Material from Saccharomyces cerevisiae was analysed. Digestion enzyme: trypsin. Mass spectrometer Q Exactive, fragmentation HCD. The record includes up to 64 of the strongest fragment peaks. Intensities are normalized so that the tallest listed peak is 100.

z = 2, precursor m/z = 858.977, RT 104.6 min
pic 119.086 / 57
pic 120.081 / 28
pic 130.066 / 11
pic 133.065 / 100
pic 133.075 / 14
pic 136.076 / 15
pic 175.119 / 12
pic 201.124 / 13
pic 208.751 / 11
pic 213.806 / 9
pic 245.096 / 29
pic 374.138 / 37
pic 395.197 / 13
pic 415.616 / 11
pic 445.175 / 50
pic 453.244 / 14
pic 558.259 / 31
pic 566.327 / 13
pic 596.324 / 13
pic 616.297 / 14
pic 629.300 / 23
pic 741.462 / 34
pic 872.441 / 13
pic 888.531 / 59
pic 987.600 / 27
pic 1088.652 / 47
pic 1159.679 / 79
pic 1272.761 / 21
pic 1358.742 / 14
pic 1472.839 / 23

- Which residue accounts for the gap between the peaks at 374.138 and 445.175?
  The spacing comes out at 71.037. That corresponds to alanine (A), residue mass 71.037.

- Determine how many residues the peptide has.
  16 residues long.

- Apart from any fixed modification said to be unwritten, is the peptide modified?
  Yes, it bears oxidation on M2.

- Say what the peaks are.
  175.119: y1
741.462: y7
888.531: y8
987.600: y9
1088.652: y10
1159.679: y11
1272.761: y12
1472.839: y14
245.096: b2
374.138: b3
445.175: b4
558.259: b5
629.300: b6
201.124: int TV
120.081: imm. F

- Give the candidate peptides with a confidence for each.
  PM[+15.9949]EAIATVFPVTGLVR - 98%

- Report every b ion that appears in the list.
  b2, b3, b4, b5 and b6.

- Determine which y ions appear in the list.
  y1, y7, y8, y9, y10, y11, y12 and y14.

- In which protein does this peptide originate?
  5'-3' exoribonuclease 1 (XRN1, P22147), residues 863 to 878.